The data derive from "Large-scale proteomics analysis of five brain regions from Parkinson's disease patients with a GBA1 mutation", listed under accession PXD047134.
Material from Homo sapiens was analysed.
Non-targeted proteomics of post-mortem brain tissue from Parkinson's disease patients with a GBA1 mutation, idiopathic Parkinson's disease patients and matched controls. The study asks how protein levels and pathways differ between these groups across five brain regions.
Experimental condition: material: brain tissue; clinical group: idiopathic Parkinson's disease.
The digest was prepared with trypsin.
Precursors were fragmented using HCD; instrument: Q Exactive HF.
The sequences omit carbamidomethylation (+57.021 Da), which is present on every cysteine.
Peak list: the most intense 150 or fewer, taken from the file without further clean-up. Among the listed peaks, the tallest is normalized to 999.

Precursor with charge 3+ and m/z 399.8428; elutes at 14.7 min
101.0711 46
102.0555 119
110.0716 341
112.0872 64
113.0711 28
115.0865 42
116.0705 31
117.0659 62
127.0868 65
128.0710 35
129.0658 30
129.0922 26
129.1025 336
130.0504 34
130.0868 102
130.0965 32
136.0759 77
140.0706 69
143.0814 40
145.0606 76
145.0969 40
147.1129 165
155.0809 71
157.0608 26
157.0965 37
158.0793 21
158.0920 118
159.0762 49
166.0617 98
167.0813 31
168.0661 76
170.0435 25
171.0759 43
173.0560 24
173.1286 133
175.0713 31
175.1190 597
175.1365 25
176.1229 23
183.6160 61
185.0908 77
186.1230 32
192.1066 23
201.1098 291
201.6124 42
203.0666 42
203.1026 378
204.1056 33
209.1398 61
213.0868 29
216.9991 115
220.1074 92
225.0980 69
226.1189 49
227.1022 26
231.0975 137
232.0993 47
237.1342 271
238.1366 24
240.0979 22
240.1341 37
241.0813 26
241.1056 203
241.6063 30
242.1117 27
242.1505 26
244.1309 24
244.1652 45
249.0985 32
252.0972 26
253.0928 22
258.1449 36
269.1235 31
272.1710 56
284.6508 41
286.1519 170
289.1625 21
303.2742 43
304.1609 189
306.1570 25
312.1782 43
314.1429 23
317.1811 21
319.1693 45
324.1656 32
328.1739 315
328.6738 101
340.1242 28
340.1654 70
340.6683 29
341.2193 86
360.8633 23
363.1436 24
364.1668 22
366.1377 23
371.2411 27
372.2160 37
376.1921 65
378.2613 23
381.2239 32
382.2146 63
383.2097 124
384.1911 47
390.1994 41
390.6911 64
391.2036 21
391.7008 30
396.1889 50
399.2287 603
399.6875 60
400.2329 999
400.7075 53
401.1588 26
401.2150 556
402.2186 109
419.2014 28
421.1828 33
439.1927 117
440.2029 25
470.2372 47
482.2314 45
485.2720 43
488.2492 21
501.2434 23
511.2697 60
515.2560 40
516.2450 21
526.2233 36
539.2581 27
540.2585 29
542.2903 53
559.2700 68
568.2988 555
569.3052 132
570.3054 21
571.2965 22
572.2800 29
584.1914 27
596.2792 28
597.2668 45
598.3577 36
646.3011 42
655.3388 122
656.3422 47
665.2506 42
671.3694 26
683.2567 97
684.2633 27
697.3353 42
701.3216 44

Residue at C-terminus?
Arginine, i.e. R.

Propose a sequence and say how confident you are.
VHSDEDNPER
Estimated probability: 99%

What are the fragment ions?
175.12 [y1+], 304.16 [y2+], 201.11 [y3++], 515.26 [y4+], 237.13 [b2+], 324.17 [b3+], 439.19 [b4+], 683.26 [b6+], 158.09 [y1-NH3+], 286.15 [y2-H2O+], 384.19 [y3-NH3+], 192.11 [y3-H2O++], 306.16 [b3-H2O+], 421.18 [b4-H2O+], 665.25 [b6-H2O+], 209.14 [a2+], 340.12 [int(HSD)], 102.06 [imm. E], 110.07 [imm. H], 112.09 [imm. R-NH3], 176.12 [y1+ 13C], 201.61 [y3++ 13C], 238.14 [b2+ 13C], 684.26 [b6+ 13C]

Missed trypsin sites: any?
No missed sites.

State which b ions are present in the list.
b2, b3, b4 and b6.

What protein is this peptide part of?
LYR motif-containing protein 9 (LYRM9, A8MSI8), residues 46 to 55.